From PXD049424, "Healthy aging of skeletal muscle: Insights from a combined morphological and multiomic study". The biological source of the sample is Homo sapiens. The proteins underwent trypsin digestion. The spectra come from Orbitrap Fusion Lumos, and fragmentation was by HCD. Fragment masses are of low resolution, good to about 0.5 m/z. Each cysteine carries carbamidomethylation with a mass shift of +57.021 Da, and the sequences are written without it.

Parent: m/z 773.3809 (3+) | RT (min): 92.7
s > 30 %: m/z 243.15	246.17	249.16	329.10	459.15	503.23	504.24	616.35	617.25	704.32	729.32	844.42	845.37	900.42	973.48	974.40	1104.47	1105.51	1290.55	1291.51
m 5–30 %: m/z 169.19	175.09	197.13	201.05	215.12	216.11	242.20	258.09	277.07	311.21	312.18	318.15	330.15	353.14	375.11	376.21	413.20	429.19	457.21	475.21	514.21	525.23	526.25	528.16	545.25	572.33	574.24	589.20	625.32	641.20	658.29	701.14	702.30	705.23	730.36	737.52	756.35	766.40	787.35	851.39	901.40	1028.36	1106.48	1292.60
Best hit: LETDISQIQGEMEDIIQEAR
Match probability: 0.99
Alternatives: n/a
PTMs: none
Precursor error: +4.4 ppm
Share of listed intensity explained: 53%
Protein's organism: Homo sapiens
Observed mass: 2317.121 Da
Order not fixed by the main ion series: L1-E2, T3-D4, S6-Q7, G10-E11
Fragment matches:
y1 175.09
y2 246.17
y3 375.11
y4 503.23
y5 616.35
y6 729.32
y7 844.42
y8 973.48
y9 1104.47
y11 1290.55
y13²⁺ 766.40
b2 243.15
b4 459.15
b5 572.33
b7 787.35
b8 900.42
b6-H2O 641.20
a2 215.12
y4 isotope 504.24
y6 isotope 730.36
y7 isotope 845.37
b8 isotope 901.40
y8 isotope 974.40
y9 isotope 1105.51
y11 isotope 1291.51